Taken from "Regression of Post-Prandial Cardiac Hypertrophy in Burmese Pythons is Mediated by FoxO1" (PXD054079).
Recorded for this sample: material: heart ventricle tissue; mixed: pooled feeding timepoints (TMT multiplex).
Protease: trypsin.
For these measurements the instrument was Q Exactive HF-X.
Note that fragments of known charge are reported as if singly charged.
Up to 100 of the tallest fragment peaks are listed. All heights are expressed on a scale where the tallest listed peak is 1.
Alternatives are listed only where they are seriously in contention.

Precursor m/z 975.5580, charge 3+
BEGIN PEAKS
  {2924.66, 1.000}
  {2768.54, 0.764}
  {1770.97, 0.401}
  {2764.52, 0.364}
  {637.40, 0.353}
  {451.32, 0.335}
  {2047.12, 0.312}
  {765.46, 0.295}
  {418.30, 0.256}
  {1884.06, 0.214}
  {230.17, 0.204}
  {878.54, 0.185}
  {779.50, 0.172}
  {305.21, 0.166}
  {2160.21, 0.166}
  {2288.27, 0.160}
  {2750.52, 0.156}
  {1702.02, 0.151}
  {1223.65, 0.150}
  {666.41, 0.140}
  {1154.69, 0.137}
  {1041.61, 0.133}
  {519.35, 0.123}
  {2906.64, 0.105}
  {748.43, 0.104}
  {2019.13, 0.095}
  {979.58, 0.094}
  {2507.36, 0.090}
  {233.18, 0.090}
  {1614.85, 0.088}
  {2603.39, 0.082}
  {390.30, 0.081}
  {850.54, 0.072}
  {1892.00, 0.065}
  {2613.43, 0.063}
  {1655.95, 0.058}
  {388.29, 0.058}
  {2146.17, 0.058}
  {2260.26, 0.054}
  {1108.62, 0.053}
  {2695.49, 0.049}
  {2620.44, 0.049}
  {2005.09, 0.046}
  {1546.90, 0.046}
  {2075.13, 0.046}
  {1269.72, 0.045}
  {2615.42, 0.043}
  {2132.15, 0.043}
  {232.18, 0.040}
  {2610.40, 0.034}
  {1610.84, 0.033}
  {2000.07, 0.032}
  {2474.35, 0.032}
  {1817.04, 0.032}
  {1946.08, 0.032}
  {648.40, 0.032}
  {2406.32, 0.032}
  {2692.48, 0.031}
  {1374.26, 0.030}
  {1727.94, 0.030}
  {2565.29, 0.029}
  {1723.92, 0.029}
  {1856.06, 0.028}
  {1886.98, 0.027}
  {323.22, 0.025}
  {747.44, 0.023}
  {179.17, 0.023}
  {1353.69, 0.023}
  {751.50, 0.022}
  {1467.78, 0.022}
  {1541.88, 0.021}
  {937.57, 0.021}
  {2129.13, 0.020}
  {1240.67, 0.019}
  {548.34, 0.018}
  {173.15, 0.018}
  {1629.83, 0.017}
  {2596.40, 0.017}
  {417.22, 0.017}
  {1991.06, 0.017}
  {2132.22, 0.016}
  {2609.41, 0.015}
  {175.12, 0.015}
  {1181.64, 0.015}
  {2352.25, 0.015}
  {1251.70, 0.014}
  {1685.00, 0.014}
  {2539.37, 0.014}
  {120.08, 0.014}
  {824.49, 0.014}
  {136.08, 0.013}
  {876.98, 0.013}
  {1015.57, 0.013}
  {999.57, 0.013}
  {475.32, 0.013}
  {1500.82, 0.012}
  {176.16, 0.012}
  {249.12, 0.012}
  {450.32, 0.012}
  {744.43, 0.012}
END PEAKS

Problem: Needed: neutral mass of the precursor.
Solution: The neutral mass is 2923.652 Da, from (m/z − 1.00728) × 3.

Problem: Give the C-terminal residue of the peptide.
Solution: K = lysine.

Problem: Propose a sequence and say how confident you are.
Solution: [TMTpro]-LTFLAEEDK[TMTpro]DLYIQWK[TMTpro] (near certain, 99%)

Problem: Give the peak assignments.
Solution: 2924.66 is prec, 1770.97 is b10, 637.40 is y2, 451.32 is y1, 2047.12 is b12, 765.46 is y3, 418.30 is b1, 1884.06 is b11, 878.54 is y4, 779.50 is b4, 305.21 is tag ion, 2160.21 is b13, 2288.27 is b14, 1702.02 is y8, 1223.65 is b8, 666.41 is b3, 1154.69 is y6, 1041.61 is y5, 519.35 is b2, 748.43 is y3-NH3, 2019.13 is a12, 979.58 is b6, 2507.36 is y15, 390.30 is a1, 850.54 is b5, 1655.95 is b9, 2146.17 is y12, 2260.26 is a14, 1108.62 is b7, 2075.13 is y11, 1269.72 is y7, 2474.35 is b15, 1817.04 is y9, 1946.08 is y10, 648.40 is b3-H2O, 2406.32 is y14, 1856.06 is a11, 747.44 is y3-H2O, 751.50 is a4, 2129.13 is y12-NH3, 548.34 is int(DK[TMTpro]), 2132.22 is a13, 1251.70 is y7-H2O, 1685.00 is y8-NH3, 120.08 is immonium F, 824.49 is int(K[TMTpro]DLY), 136.08 is immonium Y, 876.98 is b10-H2O²⁺, 249.12 is int(TF)

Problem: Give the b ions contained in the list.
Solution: b1, b2, b3, b4, b5, b6, b7, b8, b9, b10, b11, b12, b13, b14 and b15.

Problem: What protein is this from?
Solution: Dipeptidyl peptidase 3 (DPP3, A0A9F2QZN9), residues 422 to 437.

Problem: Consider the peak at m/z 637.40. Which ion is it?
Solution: m/z 637.40 is labelled y2, which refers to the last 2 residues (WK), charge 1+.

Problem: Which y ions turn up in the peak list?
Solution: y1, y2, y3, y4, y5, y6, y7, y8, y9, y10, y11, y12, y14 and y15.